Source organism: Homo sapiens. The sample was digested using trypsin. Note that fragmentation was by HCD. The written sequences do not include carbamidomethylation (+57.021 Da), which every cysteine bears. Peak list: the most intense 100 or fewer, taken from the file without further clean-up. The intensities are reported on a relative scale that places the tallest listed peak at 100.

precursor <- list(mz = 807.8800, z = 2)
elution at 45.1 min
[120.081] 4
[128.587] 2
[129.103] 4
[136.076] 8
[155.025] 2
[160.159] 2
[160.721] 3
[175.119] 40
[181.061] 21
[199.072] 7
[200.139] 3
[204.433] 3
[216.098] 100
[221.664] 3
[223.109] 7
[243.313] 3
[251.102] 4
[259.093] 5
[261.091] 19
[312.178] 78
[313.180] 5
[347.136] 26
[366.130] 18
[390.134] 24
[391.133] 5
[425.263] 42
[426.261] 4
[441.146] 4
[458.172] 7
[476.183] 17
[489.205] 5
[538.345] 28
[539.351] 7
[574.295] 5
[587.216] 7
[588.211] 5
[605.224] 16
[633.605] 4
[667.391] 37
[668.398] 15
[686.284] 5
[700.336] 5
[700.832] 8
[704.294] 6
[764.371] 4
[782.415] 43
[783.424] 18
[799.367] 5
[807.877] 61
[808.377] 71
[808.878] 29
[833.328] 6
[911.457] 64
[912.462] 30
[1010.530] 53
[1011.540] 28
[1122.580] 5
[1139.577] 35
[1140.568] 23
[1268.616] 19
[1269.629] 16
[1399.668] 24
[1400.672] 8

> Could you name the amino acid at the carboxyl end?
Arginine, R.

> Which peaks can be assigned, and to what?
175.119	y1
312.178	y2
425.263	y3
538.345	y4
667.391	y5
782.415	y6
911.457	y7
1010.530	y8
1139.577	y9
1268.616	y10
1399.668	y11
700.336	y11++
764.371	y12++
216.098	b2
347.136	b3
476.183	b4
605.224	b5
704.294	b6
833.328	b7
199.072	b2-NH3
458.172	b4-H2O
587.216	b5-H2O
686.284	b6-H2O
799.367	parent-NH3++
807.877	parent++
259.093	int(EE)
261.091	int(ME)
390.134	int(MEE)
489.205	int(MEEV)
313.180	y2 isotope
539.351	y4 isotope
668.398	y5 isotope
783.424	y6 isotope
808.377	parent++ isotope
808.878	parent++ 2nd isotope
912.462	y7 isotope
1011.540	y8 isotope
1269.629	y10 isotope
1400.672	y11 isotope

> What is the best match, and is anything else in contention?
SQMEEVQ[Deamidated]DELIHR
Est. probability: 0.90
Also possible: none found

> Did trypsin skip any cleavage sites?
Zero missed sites.

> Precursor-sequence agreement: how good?
Expected m/z 807.8750; deviation +6.1 ppm.